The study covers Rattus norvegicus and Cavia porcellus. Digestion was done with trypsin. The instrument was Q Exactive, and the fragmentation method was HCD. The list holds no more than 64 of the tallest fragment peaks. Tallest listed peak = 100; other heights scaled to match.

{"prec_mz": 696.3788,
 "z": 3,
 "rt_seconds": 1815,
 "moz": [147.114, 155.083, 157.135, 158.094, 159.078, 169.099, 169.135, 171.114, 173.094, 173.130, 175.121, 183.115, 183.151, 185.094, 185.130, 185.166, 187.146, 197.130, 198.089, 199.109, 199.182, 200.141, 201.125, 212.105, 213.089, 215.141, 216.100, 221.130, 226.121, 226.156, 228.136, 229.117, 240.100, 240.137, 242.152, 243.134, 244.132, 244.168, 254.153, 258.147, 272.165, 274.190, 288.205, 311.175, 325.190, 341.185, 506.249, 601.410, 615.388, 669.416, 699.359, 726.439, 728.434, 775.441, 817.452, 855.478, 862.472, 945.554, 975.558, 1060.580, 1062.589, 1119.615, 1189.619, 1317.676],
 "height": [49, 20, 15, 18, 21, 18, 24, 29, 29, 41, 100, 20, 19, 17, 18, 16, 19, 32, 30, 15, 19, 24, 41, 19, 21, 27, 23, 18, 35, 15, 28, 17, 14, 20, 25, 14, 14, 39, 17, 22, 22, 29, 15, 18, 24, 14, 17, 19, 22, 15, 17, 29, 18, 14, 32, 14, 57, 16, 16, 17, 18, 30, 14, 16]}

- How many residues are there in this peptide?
  The peptide has 20 residues.

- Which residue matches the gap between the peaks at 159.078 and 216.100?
  Delta = 57.022; match: glycine (G) (residue mass 57.021).

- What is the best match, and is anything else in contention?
  GTGLTAVAVQEDKSDVIEVR
Chance of being right: 0.99

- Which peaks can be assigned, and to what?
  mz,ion
175.121,y1
817.452,y7
198.089,b3-H2O
274.190,y2
242.152,internal-AVA
216.100,b3
615.388,y5
272.165,internal-TGL
159.078,b2
311.175,b4-H2O
158.094,y1-NH3
1060.580,y9
254.153,internal-TGL-H2O
1317.676,y11
945.554,y8
1189.619,y10